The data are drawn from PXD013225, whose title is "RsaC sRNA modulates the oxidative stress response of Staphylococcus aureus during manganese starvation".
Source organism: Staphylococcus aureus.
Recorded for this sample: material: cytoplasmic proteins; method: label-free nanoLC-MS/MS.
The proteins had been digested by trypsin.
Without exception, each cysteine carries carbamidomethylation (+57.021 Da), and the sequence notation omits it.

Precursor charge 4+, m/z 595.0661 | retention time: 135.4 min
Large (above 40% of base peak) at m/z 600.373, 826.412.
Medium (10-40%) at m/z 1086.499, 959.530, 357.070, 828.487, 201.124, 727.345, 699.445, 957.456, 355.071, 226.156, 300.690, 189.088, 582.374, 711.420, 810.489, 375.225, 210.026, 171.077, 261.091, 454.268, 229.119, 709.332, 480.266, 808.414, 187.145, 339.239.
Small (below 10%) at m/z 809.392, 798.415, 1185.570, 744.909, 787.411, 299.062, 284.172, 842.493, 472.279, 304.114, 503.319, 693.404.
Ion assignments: y2 (284.172); y5 (582.374); y6 (711.420); y7 (810.489); b2 (189.088); b3 (304.114); y6-H2O (693.404); b2-H2O (171.077)
Rank 1: STDLEVTHLALNDGTVEGLKHK
How sure: 0.90
Modified residues: none; Chemical formula: C102H169N29O36; Theoretical neutral mass: 2376.2285 Da; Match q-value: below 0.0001; Organism: Staphylococcus aureus; Observed mass: 2376.235 Da; Order taken from the database: S1-T2, L4-T15, G18-K20, H21-K22